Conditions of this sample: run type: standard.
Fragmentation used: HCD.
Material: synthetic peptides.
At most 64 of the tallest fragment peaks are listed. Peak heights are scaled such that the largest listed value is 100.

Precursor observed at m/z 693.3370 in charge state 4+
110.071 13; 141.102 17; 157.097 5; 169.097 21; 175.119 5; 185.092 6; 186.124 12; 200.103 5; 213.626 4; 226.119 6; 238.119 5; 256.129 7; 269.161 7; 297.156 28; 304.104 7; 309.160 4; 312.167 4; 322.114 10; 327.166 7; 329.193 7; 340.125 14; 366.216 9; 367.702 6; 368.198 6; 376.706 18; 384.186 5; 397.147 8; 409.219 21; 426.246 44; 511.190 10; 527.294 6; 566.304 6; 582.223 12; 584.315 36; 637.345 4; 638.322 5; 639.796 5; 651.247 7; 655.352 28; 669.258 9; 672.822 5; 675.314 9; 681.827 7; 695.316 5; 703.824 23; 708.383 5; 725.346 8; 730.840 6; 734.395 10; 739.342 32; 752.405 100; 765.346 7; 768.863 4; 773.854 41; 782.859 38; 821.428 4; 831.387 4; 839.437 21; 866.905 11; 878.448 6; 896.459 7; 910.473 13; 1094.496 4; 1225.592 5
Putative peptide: DSHGNASPARTPSAGASPAQASPAGTPPGR, probability 99%
Modifications: none
Theoretical neutral mass: 2769.3179 Da
Error: +0.4 ppm
Bond coverage: 22 of 29
Order not shown by the fragments: D1-H3, P8-T11, P12-S13, P28-G29
Ions assigned: H immonium at 110.071, int PA-CO at 141.102, int SP-CO at 157.097, int PA at 169.097, y1+ at 175.119, int SP at 185.092, int AQ at 200.103, y4++ at 213.626, int PAG at 226.119, int ASP-H2O at 238.119, int ASP at 256.129, int PAQ at 297.156, y3-NH3+ at 312.167, b3-H2O+ at 322.114, int ASPA at 327.166, y3+ at 329.193, b3+ at 340.125, y8-H2O++ at 367.702, y8++ at 376.706, int SPAQ at 384.186, b4+ at 397.147, y4-NH3+ at 409.219, y4+ at 426.246, b5+ at 511.190, y5+ at 527.294, y6-H2O+ at 566.304, b6+ at 582.223, y6+ at 584.315, y7-H2O+ at 637.345, y7-NH3+ at 638.322, b13++ at 639.796, b7-H2O+ at 651.247, y7+ at 655.352, b7+ at 669.258, b14++ at 675.314, b15-NH3++ at 695.316, b15++ at 703.824, y8-H2O+ at 734.395, b16++ at 739.342, y8+ at 752.405, b17-H2O++ at 773.854, b17++ at 782.859, y9-H2O+ at 821.428, b18++ at 831.387, y9+ at 839.437, b19++ at 866.905, y10+ at 910.473, b11+ at 1094.496